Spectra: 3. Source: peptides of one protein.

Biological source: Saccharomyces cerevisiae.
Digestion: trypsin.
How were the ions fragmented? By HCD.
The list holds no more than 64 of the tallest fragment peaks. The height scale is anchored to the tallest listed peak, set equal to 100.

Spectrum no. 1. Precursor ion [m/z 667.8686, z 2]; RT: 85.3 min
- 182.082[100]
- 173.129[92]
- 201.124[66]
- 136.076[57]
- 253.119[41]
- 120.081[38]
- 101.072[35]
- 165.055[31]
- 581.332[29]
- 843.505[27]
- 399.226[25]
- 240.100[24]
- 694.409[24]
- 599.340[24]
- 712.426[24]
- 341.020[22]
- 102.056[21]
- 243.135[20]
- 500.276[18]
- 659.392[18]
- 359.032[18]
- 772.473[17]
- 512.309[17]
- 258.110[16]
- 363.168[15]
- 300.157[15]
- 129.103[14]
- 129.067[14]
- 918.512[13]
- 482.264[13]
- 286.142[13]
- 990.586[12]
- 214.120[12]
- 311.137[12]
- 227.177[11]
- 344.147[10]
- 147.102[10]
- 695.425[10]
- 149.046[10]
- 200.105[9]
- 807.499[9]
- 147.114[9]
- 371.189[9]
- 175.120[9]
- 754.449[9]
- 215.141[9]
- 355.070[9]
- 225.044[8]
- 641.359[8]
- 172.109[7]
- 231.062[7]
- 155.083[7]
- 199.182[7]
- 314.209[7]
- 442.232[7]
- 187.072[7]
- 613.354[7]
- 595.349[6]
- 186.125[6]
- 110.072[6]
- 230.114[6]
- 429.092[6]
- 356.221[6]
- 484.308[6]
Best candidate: TVIGEVLLEQAY
Probability: 0.99
Competing matches: none
Peak annotations:
- 182.082[100] y1
- 173.129[92] a2
- 201.124[66] b2
- 136.076[57] imm. Y
- 253.119[41] y2
- 120.081[38] ?
- 101.072[35] imm. Q
- 165.055[31] ?
- 581.332[29] b6-H2O
- 843.505[27] ?
- 399.226[25] internal VIGE
- 240.100[24] internal EQ-H2O
- 694.409[24] b7-H2O
- 599.340[24] b6
- 712.426[24] b7
- 341.020[22] ?
- 102.056[21] imm. E
- 243.135[20] internal LE
- 500.276[18] b5
- 659.392[18] ?
- 359.032[18] ?
- 772.473[17] ?
- 512.309[17] ?
- 258.110[16] internal EQ
- 363.168[15] y3-H2O
- 300.157[15] internal IGE
- 129.103[14] ?
- 129.067[14] ?
- 918.512[13] ?
- 482.264[13] b5-H2O
- 286.142[13] internal GEV
- 990.586[12] ?
- 214.120[12] ?
- 311.137[12] ?
- 227.177[11] internal LL
- 344.147[10] ?
- 147.102[10] ?
- 695.425[10] ?
- 149.046[10] ?
- 200.105[9] internal QA
- 807.499[9] b8-H2O
- 147.114[9] ?
- 371.189[9] ?
- 175.120[9] ?
- 754.449[9] ?
- 215.141[9] internal LE-CO
- 355.070[9] ?
- 225.044[8] ?
- 641.359[8] ?
- 172.109[7] internal QA-CO
- 231.062[7] ?
- 155.083[7] ?
- 199.182[7] internal LL-CO
- 314.209[7] b3
- 442.232[7] internal LEQA
- 187.072[7] internal GE
- 613.354[7] ?
- 595.349[6] ?
- 186.125[6] ?
- 110.072[6] ?
- 230.114[6] internal EQ-CO
- 429.092[6] ?
- 356.221[6] internal LLE
- 484.308[6] ?

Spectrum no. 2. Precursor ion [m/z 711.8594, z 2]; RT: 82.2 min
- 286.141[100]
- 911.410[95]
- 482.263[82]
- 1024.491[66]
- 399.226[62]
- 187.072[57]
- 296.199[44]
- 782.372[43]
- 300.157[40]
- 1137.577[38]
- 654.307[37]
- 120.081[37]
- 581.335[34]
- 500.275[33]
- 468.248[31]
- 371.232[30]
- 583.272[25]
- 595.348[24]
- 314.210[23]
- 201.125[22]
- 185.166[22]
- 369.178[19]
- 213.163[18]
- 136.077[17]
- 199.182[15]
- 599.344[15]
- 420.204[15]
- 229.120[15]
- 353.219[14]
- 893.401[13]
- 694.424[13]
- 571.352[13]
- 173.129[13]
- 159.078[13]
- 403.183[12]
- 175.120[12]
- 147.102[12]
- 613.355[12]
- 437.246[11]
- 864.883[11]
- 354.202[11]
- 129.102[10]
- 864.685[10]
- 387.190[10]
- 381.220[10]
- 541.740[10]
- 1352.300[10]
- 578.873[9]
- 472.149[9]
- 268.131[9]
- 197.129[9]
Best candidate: GEVLLEQAYGGMR
Probability: 0.99
Competing matches: none
Peak annotations:
- 286.141[100] b3
- 911.410[95] y8
- 482.263[82] ?
- 1024.491[66] y9
- 399.226[62] b4
- 187.072[57] b2
- 296.199[44] ?
- 782.372[43] y7
- 300.157[40] ?
- 1137.577[38] y10
- 654.307[37] y6
- 120.081[37] ?
- 581.335[34] ?
- 500.275[33] ?
- 468.248[31] ?
- 371.232[30] a4
- 583.272[25] y5
- 595.348[24] ?
- 314.210[23] ?
- 201.125[22] internal EV-CO
- 185.166[22] internal VL-CO
- 369.178[19] ?
- 213.163[18] internal VL
- 136.077[17] imm. Y
- 199.182[15] ?
- 599.344[15] ?
- 420.204[15] y4
- 229.120[15] internal EV
- 353.219[14] ?
- 893.401[13] y8-H2O
- 694.424[13] ?
- 571.352[13] ?
- 173.129[13] ?
- 159.078[13] a2
- 403.183[12] ?
- 175.120[12] y1
- 147.102[12] ?
- 613.355[12] ?
- 437.246[11] ?
- 864.883[11] ?
- 354.202[11] ?
- 129.102[10] ?
- 864.685[10] ?
- 387.190[10] ?
- 381.220[10] b4-H2O
- 541.740[10] ?
- 1352.300[10] ?
- 578.873[9] ?
- 472.149[9] ?
- 268.131[9] b3-H2O
- 197.129[9] ?

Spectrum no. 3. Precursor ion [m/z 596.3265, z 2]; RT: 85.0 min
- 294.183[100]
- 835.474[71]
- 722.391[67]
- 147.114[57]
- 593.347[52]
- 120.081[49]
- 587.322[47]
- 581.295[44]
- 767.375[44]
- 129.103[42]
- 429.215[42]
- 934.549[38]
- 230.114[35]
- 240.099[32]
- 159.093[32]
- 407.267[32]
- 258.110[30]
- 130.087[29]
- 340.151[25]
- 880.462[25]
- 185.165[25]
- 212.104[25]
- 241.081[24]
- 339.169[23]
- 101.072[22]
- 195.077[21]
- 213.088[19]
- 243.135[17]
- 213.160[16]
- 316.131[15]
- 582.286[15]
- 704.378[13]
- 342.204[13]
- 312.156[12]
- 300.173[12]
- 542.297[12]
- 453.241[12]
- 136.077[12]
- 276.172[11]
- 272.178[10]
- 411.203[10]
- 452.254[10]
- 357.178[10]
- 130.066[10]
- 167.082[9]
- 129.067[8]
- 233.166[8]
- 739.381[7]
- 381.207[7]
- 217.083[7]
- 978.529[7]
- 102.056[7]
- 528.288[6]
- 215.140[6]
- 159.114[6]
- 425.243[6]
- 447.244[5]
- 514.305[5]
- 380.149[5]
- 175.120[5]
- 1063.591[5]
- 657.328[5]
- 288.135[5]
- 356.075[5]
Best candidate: QEVLEWLFK
Probability: 0.99
Competing matches: none
Peak annotations:
- 294.183[100] y2
- 835.474[71] y6
- 722.391[67] y5
- 147.114[57] y1
- 593.347[52] y4
- 120.081[49] imm. F
- 587.322[47] precursor-H2O(2+)
- 581.295[44] b5-H2O
- 767.375[44] b6-H2O
- 129.103[42] y1-H2O
- 429.215[42] internal LEW
- 934.549[38] y7
- 230.114[35] a2
- 240.099[32] b2-H2O
- 159.093[32] imm. W
- 407.267[32] y3
- 258.110[30] b2
- 130.087[29] y1-NH3
- 340.151[25] b3-NH3
- 880.462[25] b7-H2O
- 185.165[25] internal VL-CO
- 212.104[25] ?
- 241.081[24] b2-NH3
- 339.169[23] b3-H2O
- 101.072[22] a1
- 195.077[21] ?
- 213.088[19] ?
- 243.135[17] internal LE
- 213.160[16] internal VL
- 316.131[15] internal EW
- 582.286[15] ?
- 704.378[13] y5-H2O
- 342.204[13] internal EVL
- 312.156[12] ?
- 300.173[12] internal WL
- 542.297[12] internal LEWL
- 453.241[12] b4-NH3
- 136.077[12] ?
- 276.172[11] y2-H2O
- 272.178[10] internal WL-CO
- 411.203[10] internal LEW-H2O
- 452.254[10] b4-H2O
- 357.178[10] b3
- 130.066[10] ?
- 167.082[9] ?
- 129.067[8] ?
- 233.166[8] ?
- 739.381[7] ?
- 381.207[7] ?
- 217.083[7] ?
- 978.529[7] ?
- 102.056[7] imm. E
- 528.288[6] internal VLEW
- 215.140[6] internal LE-CO
- 159.114[6] ?
- 425.243[6] ?
- 447.244[5] internal WLF
- 514.305[5] ?
- 380.149[5] ?
- 175.120[5] ?
- 1063.591[5] y8
- 657.328[5] ?
- 288.135[5] internal EW-CO
- 356.075[5] ?

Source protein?
Citrate synthase, mitochondrial (CIT1, P00890).

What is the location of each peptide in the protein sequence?
TVIGEVLLEQAY (70-81), GEVLLEQAYGGMR (73-85), QEVLEWLFK (317-325).

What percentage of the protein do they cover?
25/479 residues (5%).